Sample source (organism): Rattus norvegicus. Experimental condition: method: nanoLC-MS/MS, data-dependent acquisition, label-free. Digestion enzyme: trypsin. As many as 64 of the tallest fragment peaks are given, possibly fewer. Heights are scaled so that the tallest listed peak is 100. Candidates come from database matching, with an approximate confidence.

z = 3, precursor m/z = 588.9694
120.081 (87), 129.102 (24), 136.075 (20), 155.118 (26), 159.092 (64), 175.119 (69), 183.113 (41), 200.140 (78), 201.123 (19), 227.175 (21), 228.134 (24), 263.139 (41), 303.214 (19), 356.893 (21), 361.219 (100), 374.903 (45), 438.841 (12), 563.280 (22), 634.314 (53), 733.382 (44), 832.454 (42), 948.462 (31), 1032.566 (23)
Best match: LNGDWFSIVVASDK[Carboxymethyl]R 75%; or anything else 25%
Observed mass: 1763.886 Da
Labelled peaks:
175.12: y(1)
361.22: y(2)
563.28: y(4)
634.31: y(5)
733.38: y(6)
832.45: y(7)
1032.57: y(9)
228.13: b(2)
200.14: a(2)
183.11: int SI-18
201.12: int SI
120.08: imm F
159.09: imm W